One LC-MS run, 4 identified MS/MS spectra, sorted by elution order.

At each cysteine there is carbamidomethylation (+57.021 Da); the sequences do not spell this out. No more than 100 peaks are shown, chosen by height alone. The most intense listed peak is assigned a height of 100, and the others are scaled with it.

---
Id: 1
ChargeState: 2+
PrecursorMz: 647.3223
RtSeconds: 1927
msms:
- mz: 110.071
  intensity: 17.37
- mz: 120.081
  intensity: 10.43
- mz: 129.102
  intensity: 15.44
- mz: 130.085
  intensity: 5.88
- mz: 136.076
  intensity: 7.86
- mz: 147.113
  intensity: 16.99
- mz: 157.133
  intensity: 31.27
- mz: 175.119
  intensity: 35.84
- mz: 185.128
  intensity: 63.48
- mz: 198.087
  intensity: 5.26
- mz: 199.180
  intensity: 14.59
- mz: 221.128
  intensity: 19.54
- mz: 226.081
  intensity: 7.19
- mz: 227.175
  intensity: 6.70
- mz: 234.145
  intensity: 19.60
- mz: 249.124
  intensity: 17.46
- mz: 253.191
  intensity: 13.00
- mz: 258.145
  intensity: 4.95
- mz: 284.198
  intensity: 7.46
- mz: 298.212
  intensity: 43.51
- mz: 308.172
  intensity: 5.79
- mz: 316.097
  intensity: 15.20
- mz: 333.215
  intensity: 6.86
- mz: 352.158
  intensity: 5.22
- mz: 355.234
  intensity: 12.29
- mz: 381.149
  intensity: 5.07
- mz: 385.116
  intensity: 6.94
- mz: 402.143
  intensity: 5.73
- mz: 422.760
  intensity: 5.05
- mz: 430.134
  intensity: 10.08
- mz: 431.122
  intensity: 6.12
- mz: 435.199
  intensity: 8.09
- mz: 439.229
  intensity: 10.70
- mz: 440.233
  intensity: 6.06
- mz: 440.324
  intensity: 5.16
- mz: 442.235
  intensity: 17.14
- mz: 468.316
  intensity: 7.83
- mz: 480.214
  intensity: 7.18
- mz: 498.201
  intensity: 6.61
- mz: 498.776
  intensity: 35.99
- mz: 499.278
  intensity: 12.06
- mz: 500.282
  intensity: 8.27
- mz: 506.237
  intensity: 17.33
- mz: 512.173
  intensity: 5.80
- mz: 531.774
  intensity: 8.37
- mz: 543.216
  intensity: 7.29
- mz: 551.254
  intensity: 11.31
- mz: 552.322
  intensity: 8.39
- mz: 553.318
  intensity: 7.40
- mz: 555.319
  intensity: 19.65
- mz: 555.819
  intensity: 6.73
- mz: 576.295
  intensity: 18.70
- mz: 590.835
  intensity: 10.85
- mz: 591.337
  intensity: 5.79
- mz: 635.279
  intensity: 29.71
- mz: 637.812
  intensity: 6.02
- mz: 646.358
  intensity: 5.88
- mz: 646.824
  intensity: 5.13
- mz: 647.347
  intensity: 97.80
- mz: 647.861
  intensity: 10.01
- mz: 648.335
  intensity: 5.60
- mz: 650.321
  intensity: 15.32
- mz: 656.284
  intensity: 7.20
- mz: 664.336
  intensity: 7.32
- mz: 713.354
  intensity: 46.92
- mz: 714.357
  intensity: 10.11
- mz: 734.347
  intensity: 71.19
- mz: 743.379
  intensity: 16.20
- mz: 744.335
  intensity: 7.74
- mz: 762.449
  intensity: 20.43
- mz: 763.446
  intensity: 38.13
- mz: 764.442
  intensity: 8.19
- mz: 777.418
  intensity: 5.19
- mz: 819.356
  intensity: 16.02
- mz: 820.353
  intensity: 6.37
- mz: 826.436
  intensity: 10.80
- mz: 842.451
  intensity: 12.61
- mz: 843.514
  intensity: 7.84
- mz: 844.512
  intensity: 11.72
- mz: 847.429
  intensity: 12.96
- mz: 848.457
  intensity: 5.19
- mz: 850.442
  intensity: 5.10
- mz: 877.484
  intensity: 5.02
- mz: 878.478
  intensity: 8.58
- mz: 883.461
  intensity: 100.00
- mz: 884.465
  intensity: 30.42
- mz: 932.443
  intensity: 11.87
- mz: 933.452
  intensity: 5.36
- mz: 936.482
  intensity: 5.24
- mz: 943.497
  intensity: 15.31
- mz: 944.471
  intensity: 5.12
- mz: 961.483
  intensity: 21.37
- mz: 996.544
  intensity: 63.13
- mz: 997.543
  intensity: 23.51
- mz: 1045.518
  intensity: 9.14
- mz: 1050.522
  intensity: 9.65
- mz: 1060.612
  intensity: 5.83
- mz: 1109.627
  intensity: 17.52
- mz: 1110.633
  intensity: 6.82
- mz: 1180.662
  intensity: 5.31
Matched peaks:
- immonium H, 110.07
- immonium F, 120.08
- immonium Y, 136.08
- y1, 175.12
- a2, 221.13
- b2, 249.12
- b9-H2O++, 551.25
- y5, 656.28
- y6, 819.36
- y6 iso1, 820.35
- y7, 932.44
- y7 iso1, 933.45
- y8, 1045.52
Call: TFLLYSCPHR (strong)
Modified residues: only the fixed ones | Theoretical neutral mass: 1292.6336 Da | Source protein: IgG receptor FcRn large subunit p51 (FCGRT, F6R592) | Position in protein: 186-195 | Protein's organism: Bos taurus | Measured neutral mass: 1292.630 Da
Likely also present: EGM(+15.99)NIVEAMER [z=2] - y3 435.20, y4 506.24, y5 635.28, y6 734.35, y7 847.43

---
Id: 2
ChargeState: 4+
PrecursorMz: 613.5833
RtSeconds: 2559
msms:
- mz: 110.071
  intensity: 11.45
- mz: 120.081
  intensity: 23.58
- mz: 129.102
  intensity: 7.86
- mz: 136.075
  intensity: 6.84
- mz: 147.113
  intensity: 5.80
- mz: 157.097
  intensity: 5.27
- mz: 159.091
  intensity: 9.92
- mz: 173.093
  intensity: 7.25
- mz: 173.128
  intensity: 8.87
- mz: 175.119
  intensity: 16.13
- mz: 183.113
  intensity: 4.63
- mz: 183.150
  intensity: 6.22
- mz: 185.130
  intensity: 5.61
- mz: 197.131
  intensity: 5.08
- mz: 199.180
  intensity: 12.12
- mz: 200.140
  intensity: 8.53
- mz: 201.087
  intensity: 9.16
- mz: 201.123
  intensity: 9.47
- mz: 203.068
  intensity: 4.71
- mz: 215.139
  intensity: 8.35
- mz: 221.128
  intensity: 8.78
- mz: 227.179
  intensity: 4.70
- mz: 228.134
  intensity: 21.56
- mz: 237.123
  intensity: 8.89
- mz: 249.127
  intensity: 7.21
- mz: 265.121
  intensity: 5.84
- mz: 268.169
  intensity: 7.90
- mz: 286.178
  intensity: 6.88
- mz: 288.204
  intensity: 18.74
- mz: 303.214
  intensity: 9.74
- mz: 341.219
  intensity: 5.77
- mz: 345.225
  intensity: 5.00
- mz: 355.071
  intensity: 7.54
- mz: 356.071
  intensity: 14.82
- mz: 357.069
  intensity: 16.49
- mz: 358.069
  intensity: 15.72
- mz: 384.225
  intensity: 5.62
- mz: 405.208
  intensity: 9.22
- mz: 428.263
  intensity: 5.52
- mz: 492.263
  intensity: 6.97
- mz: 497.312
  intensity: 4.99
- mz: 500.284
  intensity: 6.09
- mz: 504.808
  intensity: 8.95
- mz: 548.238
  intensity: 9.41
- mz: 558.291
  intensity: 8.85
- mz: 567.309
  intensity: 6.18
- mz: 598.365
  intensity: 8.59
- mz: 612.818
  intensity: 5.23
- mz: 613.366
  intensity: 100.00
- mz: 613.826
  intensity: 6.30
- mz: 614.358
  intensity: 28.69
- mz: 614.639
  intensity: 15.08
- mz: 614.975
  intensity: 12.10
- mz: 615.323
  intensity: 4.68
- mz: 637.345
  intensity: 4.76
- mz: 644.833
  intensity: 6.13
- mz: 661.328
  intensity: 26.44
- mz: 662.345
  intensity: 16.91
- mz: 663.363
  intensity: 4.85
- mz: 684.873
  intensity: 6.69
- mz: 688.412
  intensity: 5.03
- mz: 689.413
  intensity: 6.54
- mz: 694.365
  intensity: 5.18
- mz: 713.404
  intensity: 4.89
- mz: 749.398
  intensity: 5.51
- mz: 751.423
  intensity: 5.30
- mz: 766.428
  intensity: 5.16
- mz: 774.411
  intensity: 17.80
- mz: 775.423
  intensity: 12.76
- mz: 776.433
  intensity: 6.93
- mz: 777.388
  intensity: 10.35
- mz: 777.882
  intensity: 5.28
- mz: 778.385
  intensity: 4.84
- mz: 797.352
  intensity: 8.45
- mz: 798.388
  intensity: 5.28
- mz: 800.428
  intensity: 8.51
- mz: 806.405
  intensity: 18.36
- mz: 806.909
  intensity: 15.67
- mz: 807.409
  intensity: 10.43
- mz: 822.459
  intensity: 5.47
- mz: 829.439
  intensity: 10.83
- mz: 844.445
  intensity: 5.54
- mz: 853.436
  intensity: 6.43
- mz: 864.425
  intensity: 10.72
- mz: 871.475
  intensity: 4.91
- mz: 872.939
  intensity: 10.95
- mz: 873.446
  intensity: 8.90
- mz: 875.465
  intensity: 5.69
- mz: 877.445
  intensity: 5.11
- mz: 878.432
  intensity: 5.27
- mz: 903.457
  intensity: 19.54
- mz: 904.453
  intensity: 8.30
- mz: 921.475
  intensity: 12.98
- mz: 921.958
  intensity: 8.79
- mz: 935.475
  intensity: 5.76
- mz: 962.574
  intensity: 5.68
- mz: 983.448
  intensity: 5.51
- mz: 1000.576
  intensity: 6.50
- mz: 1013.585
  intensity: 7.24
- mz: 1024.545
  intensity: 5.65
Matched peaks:
- immonium H, 110.07
- a2, 129.10
- b2, 157.10
- y1, 175.12
- y2, 288.20
- b4, 384.23
- b5, 497.31
- y4, 500.28
- y5, 637.35
- y11++, 644.83
- y12++, 694.37
- y16++, 844.45
- y7, 853.44
- y17-NH3++, 864.43
- y17++, 872.94
- y17++ iso1, 873.45
- y18++, 921.48
Call: GVINIIPGSGGVVGQHLSEHPDIR (very strong)
Modified residues: none | Theoretical neutral mass: 2450.3030 Da | Source protein: formyltetrahydrofolate dehydrogenase (ALDH1L2, A0AAA9T8F7) | Position in protein: 667-690 | Protein's organism: Bos taurus | Measured neutral mass: 2450.304 Da

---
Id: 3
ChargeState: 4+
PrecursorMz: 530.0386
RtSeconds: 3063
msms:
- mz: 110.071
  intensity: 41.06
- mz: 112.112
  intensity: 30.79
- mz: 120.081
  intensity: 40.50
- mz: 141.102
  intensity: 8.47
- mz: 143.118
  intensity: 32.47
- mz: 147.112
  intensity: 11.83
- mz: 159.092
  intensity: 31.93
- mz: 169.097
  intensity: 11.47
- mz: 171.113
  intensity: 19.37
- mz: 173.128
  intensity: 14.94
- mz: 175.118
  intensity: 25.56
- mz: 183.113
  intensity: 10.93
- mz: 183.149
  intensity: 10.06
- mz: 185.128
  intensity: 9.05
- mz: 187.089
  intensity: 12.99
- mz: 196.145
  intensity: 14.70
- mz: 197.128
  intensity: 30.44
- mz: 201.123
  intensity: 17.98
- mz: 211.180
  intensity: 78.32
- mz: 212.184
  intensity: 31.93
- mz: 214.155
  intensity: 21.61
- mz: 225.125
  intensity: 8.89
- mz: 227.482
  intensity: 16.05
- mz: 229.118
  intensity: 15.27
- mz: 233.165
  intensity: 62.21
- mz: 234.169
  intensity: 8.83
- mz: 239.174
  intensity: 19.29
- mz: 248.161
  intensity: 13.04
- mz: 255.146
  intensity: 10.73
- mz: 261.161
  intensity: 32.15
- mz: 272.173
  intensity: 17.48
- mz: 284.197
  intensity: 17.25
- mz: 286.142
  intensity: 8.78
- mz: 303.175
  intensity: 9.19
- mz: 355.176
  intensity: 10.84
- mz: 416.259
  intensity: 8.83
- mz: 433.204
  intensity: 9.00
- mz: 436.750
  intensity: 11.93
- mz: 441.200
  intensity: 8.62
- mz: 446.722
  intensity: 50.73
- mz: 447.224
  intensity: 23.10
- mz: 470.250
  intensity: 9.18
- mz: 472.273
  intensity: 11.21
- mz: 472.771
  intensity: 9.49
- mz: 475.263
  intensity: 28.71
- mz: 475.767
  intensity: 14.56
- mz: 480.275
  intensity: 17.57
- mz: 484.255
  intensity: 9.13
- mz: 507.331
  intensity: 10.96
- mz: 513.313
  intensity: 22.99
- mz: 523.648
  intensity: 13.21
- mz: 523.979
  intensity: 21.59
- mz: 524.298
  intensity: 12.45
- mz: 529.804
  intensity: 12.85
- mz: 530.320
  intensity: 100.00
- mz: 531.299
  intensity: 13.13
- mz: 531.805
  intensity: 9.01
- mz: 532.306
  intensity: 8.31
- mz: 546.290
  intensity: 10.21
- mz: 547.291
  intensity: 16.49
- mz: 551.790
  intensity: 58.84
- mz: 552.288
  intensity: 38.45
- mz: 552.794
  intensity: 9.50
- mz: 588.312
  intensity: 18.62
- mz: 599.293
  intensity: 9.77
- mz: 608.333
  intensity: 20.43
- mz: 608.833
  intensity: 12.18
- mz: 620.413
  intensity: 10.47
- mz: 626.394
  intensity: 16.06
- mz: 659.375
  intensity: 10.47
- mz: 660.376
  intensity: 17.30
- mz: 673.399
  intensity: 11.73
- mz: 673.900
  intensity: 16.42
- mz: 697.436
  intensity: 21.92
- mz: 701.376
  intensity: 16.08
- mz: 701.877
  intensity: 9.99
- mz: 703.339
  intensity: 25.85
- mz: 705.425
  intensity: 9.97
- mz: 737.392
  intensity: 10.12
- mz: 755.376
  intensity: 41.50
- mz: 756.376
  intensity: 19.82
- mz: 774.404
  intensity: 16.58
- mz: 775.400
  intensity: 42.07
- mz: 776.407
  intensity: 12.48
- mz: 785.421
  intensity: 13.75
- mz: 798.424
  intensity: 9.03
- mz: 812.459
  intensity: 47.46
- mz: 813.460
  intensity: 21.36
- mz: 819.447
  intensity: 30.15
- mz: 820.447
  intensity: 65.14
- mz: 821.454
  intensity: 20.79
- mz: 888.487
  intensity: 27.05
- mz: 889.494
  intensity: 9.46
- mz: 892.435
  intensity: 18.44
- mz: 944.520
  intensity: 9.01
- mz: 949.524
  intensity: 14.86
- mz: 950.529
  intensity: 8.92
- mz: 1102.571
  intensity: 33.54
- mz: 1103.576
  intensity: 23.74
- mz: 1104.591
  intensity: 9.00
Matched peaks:
- immonium H, 110.07
- immonium F, 120.08
- immonium W, 159.09
- y1, 175.12
- a2, 233.17
- a2 iso1, 234.17
- b2, 261.16
- GVE internal, 286.14
- PAW internal, 355.18
- y8++, 446.72
- y8++ iso1, 447.22
- y4, 470.25
- y10++, 551.79
- y10++ iso1, 552.29
- y10++ iso2, 552.79
- y5, 599.29
- y11++, 608.33
- y11++ iso1, 608.83
- y12++, 701.38
- y12++ iso1, 701.88
- y7, 755.38
- y7 iso1, 756.38
- y14++, 785.42
- y8, 892.44
- y10, 1102.57
- y10 iso1, 1103.58
Call: LFLSSPAWLPLHGVEHSAR (very strong)
Modified residues: none | Theoretical neutral mass: 2116.1218 Da | Source protein: SKI2 subunit of superkiller complex (SKIC2, A0ABI0P467) | Position in protein: 61-79 | Protein's organism: Bos taurus | Measured neutral mass: 2116.125 Da
Likely also present: QLGLLLHDAIQIPR [z=3] - y2 272.17, y4 513.31, y6 697.44, y7 812.46, y8 949.52

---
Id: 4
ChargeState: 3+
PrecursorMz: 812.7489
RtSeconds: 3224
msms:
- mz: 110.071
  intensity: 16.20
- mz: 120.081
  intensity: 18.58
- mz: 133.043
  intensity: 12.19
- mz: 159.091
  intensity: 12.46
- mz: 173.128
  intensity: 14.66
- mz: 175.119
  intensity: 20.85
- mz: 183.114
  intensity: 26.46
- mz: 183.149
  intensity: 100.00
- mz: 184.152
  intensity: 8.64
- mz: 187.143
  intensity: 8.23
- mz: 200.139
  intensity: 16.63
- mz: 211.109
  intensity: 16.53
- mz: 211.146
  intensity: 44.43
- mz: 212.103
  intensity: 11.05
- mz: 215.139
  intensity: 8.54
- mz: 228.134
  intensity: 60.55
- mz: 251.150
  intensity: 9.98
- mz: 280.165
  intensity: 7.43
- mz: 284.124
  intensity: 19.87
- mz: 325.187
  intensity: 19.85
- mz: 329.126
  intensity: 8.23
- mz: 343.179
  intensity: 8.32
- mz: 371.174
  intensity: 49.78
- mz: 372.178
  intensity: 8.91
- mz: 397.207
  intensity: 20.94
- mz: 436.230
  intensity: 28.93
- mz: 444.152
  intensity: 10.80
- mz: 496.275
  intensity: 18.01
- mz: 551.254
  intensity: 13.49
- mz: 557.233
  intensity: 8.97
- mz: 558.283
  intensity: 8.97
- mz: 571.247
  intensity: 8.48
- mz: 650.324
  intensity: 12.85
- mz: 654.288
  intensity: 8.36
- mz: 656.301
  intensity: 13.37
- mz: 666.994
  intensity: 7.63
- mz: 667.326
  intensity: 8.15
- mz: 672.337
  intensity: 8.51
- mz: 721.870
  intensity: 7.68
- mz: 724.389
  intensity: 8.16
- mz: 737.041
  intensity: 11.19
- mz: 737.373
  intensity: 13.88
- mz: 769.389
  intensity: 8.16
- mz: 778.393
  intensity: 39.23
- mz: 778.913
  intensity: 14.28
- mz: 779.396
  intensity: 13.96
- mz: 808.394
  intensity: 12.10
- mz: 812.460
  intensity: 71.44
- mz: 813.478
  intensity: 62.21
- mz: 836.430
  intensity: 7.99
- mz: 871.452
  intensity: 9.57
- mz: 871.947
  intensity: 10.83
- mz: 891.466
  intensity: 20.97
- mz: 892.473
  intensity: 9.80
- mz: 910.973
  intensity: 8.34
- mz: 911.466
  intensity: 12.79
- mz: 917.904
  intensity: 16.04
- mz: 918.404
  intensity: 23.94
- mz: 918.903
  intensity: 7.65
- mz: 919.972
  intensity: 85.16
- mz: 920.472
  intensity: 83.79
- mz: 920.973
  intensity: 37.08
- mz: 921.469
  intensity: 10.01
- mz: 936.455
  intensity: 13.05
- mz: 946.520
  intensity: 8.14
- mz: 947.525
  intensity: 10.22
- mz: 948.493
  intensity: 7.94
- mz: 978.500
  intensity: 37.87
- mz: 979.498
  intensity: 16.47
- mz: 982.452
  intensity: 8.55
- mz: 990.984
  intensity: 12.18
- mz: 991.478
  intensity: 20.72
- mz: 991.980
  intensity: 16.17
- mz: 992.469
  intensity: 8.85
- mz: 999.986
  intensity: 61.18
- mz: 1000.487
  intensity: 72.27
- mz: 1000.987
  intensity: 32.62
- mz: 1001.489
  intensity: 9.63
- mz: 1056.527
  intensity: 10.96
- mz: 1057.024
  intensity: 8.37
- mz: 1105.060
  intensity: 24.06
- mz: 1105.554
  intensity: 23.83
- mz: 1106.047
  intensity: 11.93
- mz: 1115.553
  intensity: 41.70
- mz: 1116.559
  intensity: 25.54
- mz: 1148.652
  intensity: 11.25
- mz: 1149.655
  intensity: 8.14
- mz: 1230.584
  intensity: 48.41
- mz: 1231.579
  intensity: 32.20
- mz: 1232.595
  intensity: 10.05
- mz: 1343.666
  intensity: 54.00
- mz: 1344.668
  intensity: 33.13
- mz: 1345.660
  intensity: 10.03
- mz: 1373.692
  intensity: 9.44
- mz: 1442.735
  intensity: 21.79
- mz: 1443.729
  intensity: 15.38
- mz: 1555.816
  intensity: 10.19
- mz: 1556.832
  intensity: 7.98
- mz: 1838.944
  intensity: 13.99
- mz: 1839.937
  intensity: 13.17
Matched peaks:
- immonium H, 110.07
- immonium F, 120.08
- immonium C(cam), 133.04
- y1, 175.12
- PI-CO internal, 183.15
- PI-CO internal iso1, 184.15
- a2, 200.14
- b2-NH3, 211.11
- PI internal, 211.15
- NP internal, 212.10
- b2, 228.13
- PAD internal, 284.12
- b3, 325.19
- CPA internal, 329.13
- PIC internal, 371.17
- PIC internal iso1, 372.18
- PADL internal, 397.21
- y3, 436.23
- CPAD internal, 444.15
- PADLV internal, 496.28
- y4, 551.25
- y9++, 558.28
- y5, 650.32
- PICPAD internal, 654.29
- y11++, 672.34
- y12++, 721.87
- y19+++, 737.04
- y19+++ iso1, 737.37
- y15++, 871.45
- y15++ iso1, 871.95
- y7, 891.47
- y7 iso1, 892.47
- y16-H2O++, 910.97
- y16-NH3++, 911.47
- y16++, 919.97
- y16++ iso1, 920.47
- y16++ iso2, 920.97
- y16++ iso3, 921.47
- y8, 978.50
- y8 iso1, 979.50
- y17-H2O++, 990.98
- y17-NH3++, 991.48
- y17-NH3++ iso1, 991.98
- y17++, 999.99
- y17++ iso1, 1000.49
- y17++ iso2, 1000.99
- y17++ iso3, 1001.49
- y18++, 1056.53
- y18++ iso1, 1057.02
- y19++, 1105.06
- y19++ iso1, 1105.55
- y19++ iso2, 1106.05
- y9, 1115.55
- y9 iso1, 1116.56
- y10, 1230.58
- y10 iso1, 1231.58
- y11, 1343.67
- y11 iso1, 1344.67
- y11 iso2, 1345.66
- y12, 1442.74
- y12 iso1, 1443.73
- y13, 1555.82
- y13 iso1, 1556.83
- y16, 1838.94
- y16 iso1, 1839.94
Call: INPICPADLVIDHSIQVDFNR (very strong)
Modified residues: only the fixed ones | Theoretical neutral mass: 2435.2267 Da | Source protein: Cytoplasmic aconitate hydratase (ACO1, Q0VCU1) | Position in protein: 114-134 | Protein's organism: Bos taurus | Measured neutral mass: 2435.225 Da

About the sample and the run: Organism(s): Bos taurus. The study follows how the rumen epithelium of dairy calves changes in protein make-up from birth to after weaning. Male Holstein calves were sampled at day 0, 30, 60 and 90 of age, five per age. Their rumen epithelium was profiled by label-free shotgun proteomics. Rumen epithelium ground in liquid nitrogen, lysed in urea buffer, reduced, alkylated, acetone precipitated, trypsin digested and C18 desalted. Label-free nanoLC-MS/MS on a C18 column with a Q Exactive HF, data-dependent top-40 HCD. Recorded for this sample: strain: Holstein; material: rumen epithelium. Proteins were digested with trypsin. Mass spectrometer: Q Exactive HF. Fragmentation method: HCD.